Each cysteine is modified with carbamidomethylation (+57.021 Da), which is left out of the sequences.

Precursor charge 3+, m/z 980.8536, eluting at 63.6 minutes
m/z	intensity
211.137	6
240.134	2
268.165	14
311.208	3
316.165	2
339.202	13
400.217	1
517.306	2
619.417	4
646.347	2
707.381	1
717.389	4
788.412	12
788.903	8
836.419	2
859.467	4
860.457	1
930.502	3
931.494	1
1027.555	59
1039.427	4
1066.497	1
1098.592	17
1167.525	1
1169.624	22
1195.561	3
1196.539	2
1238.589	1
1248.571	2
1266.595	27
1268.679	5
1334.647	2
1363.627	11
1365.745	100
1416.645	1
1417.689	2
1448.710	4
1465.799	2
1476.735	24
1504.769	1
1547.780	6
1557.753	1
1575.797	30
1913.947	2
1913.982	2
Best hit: VKGDLGHETEEAPLVPVAAPAAAAELAASR (secure, 99%)
Intensity explained: 88% | Cleavages seen: 19 of 29 | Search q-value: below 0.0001
Fragment matches: 240.134 is int(AAP) | 268.165 is b3-NH3 | 316.165 is y3-NH3 | 339.202 is int(PVAA) | 400.217 is b4 | 517.306 is y5 | 646.347 is y6 | 707.381 is b7 | 717.389 is y7 | 788.412 is y8 | 836.419 is b8 | 859.467 is y9 | 930.502 is y10 | 1027.555 is y11 | 1066.497 is b10 | 1098.592 is y12 | 1169.624 is y13 | 1195.561 is b11 | 1248.571 is b12-H2O | 1266.595 is b12 | 1268.679 is y14 | 1363.627 is b13 | 1365.745 is y15 | 1476.735 is b14 | 1575.797 is b15 | 1913.982 is b19

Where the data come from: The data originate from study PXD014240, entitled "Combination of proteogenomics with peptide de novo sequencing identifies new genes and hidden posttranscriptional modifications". The sample was sourced from Sordaria macrospora. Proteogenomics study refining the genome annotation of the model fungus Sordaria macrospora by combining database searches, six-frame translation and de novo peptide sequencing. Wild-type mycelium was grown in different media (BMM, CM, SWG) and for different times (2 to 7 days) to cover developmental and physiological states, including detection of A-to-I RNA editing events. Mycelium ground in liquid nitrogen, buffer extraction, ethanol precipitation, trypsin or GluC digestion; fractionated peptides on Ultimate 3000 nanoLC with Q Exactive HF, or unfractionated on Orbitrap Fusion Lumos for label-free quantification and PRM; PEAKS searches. Sample details: strain: R19027 (wild type); genotype: wild type; genome: PRJNA391581; material: mycelium; time: 7 days; medium: BMM liquid medium; method: trypsin digestion, pH 8. The protease here was trypsin.